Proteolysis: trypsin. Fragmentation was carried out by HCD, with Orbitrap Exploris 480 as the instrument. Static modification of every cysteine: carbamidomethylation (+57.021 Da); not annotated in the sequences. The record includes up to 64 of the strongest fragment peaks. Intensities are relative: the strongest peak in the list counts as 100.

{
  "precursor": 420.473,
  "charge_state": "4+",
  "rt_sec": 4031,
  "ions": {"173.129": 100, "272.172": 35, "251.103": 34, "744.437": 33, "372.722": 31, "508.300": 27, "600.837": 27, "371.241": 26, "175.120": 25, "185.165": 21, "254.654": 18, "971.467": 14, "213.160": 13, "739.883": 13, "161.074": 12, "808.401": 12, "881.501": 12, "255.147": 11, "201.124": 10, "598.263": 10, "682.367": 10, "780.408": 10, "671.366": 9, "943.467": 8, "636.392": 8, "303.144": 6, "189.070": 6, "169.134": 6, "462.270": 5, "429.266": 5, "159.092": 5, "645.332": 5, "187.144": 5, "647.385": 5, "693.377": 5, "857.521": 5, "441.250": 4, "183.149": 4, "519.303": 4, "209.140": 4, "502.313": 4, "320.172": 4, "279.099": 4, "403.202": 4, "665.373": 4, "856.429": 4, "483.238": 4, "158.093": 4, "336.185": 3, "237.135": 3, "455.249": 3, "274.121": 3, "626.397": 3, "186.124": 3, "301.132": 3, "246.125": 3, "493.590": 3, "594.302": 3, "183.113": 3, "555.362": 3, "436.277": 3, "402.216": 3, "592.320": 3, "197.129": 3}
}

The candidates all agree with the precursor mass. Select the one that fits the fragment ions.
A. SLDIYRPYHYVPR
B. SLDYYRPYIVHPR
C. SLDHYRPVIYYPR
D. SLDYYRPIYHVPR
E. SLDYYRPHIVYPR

Answer: D
In terms of matched b and y ions, the counts are 11 for A, 13 for B, 7 for C, 17 for D and 12 for E.

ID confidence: near certain
Fragment assignments: 158.093 is y(1)-NH3; 169.134 is internal VP-CO; 173.129 is a(2); 175.120 is y(1); 183.113 is b(2)-H2O; 186.124 is y(3)^2; 197.129 is internal VP; 201.124 is b(2); 209.140 is internal HV-CO; 237.135 is internal HV; 251.103 is internal DY-CO; 254.654 is y(4)^2; 255.147 is y(2)-NH3; 272.172 is y(2); 279.099 is internal DY; 301.132 is internal YH; 320.172 is internal YR; 336.185 is y(5)^2; 371.241 is y(3); 441.250 is y(7)^2; 455.249 is y(10)^3; 483.238 is internal YYR; 493.590 is y(11)^3; 508.300 is y(4); 519.303 is y(8)^2; 592.320 is y(9)-NH3^2; 598.263 is internal DYYR; 600.837 is y(9)^2; 671.366 is y(5); 682.367 is y(10)^2; 739.883 is y(11)^2; 881.501 is y(7)